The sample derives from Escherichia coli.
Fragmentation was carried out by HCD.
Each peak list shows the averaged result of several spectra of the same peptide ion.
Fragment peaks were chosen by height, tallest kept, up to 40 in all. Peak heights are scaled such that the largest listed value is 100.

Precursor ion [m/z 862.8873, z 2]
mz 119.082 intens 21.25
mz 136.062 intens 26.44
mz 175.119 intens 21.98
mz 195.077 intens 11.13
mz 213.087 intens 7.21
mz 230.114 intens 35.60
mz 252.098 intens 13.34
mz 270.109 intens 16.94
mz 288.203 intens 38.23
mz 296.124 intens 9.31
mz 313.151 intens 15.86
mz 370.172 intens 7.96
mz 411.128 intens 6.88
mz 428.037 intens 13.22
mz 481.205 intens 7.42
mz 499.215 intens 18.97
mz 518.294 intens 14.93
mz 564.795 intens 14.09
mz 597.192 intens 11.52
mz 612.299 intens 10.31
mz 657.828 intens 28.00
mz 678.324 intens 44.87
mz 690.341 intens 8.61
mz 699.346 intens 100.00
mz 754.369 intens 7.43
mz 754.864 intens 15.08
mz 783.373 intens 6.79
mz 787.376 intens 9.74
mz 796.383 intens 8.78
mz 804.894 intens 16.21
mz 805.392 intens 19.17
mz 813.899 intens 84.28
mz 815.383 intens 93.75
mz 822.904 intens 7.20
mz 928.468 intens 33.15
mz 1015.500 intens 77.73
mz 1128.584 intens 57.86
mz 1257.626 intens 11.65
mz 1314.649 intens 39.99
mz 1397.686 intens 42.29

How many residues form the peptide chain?
It contains 14 residues.

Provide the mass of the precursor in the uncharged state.
From (m/z − 1.00728) × 2 we get 1723.760 Da.

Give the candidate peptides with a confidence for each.
TQT[+79.9663]GELSIHC[+57.0215]TELR 98%

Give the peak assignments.
175.119 -> y1+; 288.203 -> y2+; 518.294 -> y4+; 678.324 -> y5+; 815.383 -> y6+; 928.468 -> y7+; 1015.500 -> y8+; 1128.584 -> y9+; 564.795 -> y9++; 1257.626 -> y10+; 1314.649 -> y11+; 657.828 -> y11++; 230.114 -> b2+; 411.128 -> b3+; 597.192 -> b5+; 1397.686 -> y12-H3PO4+; 213.087 -> b2-NH3+; 313.151 -> b3-H3PO4+; 370.172 -> b4-H3PO4+; 499.215 -> b5-H3PO4+; 612.299 -> b6-H3PO4+; 813.899 -> precursor-H3PO4++

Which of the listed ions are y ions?
y1, y2, y4, y5, y6, y7, y8, y9, y10 and y11.

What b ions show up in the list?
b2, b3 and b5.

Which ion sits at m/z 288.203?
For m/z 288.203, the assignment is y2+: the last 2 residues (LR), charge 1+.